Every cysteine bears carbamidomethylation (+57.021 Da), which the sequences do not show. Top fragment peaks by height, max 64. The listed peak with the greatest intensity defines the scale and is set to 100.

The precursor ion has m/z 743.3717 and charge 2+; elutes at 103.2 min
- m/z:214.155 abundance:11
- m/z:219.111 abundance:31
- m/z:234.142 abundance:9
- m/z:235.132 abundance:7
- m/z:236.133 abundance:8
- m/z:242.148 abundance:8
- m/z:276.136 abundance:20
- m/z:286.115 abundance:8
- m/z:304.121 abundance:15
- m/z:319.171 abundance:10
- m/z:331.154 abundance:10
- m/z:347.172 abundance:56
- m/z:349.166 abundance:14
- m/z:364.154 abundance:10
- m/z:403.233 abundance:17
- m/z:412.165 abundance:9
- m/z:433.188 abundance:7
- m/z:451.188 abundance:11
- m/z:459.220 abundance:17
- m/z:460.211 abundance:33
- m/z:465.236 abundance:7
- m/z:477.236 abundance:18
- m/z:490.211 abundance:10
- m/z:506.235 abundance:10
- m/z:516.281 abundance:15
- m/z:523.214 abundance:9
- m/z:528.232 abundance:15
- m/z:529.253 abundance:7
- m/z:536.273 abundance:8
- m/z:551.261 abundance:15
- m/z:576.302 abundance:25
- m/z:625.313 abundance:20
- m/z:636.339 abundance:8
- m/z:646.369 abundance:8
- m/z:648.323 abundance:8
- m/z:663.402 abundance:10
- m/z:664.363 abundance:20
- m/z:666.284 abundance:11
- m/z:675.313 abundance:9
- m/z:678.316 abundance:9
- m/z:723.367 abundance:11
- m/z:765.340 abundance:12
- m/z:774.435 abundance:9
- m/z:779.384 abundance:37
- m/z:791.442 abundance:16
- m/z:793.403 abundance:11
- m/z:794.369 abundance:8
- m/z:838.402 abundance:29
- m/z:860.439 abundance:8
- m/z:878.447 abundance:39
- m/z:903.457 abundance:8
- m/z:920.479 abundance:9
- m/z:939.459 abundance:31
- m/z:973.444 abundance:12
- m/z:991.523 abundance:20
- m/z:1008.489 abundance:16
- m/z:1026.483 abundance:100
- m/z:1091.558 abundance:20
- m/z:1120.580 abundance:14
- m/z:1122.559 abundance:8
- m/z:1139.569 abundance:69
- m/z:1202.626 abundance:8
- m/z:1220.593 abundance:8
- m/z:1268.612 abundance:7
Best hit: AFQISTDFVQDSK - 99%
Mods: none; Elemental formula: C66H100N16O23; Calculated monoisotopic mass: 1484.7147 Da; Explained intensity: 48%; Protein: Vitellogenin-A1 (LOC108714181, A0A1L8GLM1); Protein positions: 412-424; Precursor neutral mass: 1484.729 Da; Order not shown by the fragments: A1-F2, S12-K13
Marked peaks: b2 (219.111), y2 (234.142), internal FQ (276.136), a3 (319.171), b3 (347.172), y3 (349.166), internal TDF (364.154), y4-H2O (459.220), y4-NH3 (460.211), y4 (477.236), y5 (576.302), y11-H2O++ (625.313), b6 (648.323), y6 (723.367), y7 (838.402), y8 (939.459), y9 (1026.483), y10 (1139.569)

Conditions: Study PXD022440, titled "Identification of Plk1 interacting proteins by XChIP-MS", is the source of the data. The sample is from Xenopus laevis. The study asks which chromatin-bound and nuclear proteins interact with Polo-like kinase 1 during unperturbed DNA replication in Xenopus egg extracts. Sperm nuclei replicated in extract for 15 or 60 minutes were cross-linked, their chromatin was sheared, and it was immunoprecipitated with anti-Plk1 or pre-immune control serum before shotgun proteomics. Recorded for this sample: material: chromatin immunoprecipitate from sperm nuclei replicated in egg extract; extract: formaldehyde cross-linked chromatin immunoprecipitation, in-gel tryptic digest. Enzyme: trypsin. Spectra were acquired on TripleTOF 4600.